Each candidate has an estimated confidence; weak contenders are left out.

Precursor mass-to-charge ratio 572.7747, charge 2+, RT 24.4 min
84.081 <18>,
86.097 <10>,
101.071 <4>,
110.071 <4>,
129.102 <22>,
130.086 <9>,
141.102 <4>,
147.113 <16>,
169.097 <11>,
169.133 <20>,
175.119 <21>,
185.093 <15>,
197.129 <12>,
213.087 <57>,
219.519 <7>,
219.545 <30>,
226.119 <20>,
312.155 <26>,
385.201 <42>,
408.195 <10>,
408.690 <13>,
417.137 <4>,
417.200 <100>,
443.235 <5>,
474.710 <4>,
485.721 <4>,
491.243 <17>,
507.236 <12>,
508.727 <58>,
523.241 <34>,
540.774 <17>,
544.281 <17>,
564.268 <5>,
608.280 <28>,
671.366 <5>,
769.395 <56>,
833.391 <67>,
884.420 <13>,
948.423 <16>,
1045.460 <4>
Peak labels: 175.119: y1 +R, 507.236: y4 +GQM(ox), 608.280: y5 +T, 833.391: y7 +PQ, 417.200: y7²⁺, 948.423: y8 +D, 474.710: y8²⁺, 1045.460: y9 +P, 523.241: y9²⁺, 197.129: b2 +VP, 312.155: b3 +D, 443.235: y4-CH4SO, 544.281: y5-CH4SO, 769.395: y7-CH4SO, 385.201: y7-CH4SO²⁺, 408.195: y7-H2O²⁺, 408.690: y7-NH3²⁺, 884.420: y8-CH4SO, 491.243: y9-CH4SO²⁺, 169.133: a2, 540.774: parent-CH4SO²⁺, 564.268: parent-NH3²⁺, 185.093: int PD-CO, 213.087: int PD, 226.119: int PQ, 101.071: imm(Q)
Best match: VPDPQTGQM(ox)R
Est. probability: 99%
Next best: none
Mods: oxidation on M9
Precursor error: +0.5 ppm
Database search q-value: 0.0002
Measured neutral mass: 1143.535 Da
Residues whose order the peaks leave open: P4-Q5, G7-M9

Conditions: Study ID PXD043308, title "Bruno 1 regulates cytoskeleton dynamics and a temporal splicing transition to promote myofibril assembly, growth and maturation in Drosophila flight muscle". The analysed material came from Drosophila melanogaster. Sample conditions: material: flight muscle. Proteolysis: trypsin. The peptide ions were fragmented by HCD; the mass spectrometer was Q Exactive HF.